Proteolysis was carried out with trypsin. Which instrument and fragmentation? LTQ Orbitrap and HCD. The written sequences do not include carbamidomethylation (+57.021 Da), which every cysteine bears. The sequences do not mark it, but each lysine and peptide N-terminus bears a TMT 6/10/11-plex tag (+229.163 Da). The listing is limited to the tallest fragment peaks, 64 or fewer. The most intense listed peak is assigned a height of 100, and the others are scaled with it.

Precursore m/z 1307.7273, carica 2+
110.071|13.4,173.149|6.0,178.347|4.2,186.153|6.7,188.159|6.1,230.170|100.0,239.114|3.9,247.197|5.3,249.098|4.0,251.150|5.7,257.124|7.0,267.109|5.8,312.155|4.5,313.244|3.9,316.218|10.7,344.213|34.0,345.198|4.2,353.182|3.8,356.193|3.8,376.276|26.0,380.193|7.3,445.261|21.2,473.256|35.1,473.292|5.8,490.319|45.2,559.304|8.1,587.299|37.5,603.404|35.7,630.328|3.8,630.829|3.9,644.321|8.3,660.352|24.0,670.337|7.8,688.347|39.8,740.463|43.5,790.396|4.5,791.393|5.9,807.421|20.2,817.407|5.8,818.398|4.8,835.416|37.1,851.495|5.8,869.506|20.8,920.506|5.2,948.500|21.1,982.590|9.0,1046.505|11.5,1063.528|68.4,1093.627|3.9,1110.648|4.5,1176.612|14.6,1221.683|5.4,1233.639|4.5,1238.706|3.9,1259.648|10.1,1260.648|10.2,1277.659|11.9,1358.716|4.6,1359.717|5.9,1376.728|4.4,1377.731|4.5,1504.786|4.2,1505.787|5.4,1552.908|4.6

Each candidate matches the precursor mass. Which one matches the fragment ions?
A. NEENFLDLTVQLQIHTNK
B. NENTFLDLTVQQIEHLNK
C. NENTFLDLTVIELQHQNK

Option B: NENTFLDLTVQQIEHLNK.

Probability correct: 0.90
Peak annotations: 110.071 = imm H; 230.170 = tag ion; 239.114 = internal EH-CO; 249.098 = internal EH-H2O; 251.150 = internal HL; 257.124 = internal QQ; 267.109 = internal EH; 316.218 = a1+; 344.213 = b1+; 356.193 = internal VQQ; 376.276 = y1+; 380.193 = internal IEH; 445.261 = a2+; 473.256 = b2+; 473.292 = y2-NH3+; 490.319 = y2+; 559.304 = a3+; 587.299 = b3+; 603.404 = y3+; 660.352 = a4+; 670.337 = b4-H2O+; 688.347 = b4+; 740.463 = y4+; 807.421 = a5+; 817.407 = b5-H2O+; 835.416 = b5+; 851.495 = y5-H2O+; 869.506 = y5+; 920.506 = a6+; 948.500 = b6+; 982.590 = y6+; 1046.505 = b7-NH3+; 1063.528 = b7+; 1093.627 = y7-NH3+; 1110.648 = y7+; 1176.612 = b8+; 1221.683 = y8-NH3+; 1238.706 = y8+; 1259.648 = b9-H2O+; 1260.648 = b9-H2O+ 13C; 1277.659 = b9+; 1358.716 = b10-H2O+; 1359.717 = b10-H2O+ 13C; 1376.728 = b10+; 1377.731 = b10+ 13C; 1504.786 = b11+; 1505.787 = b11+ 13C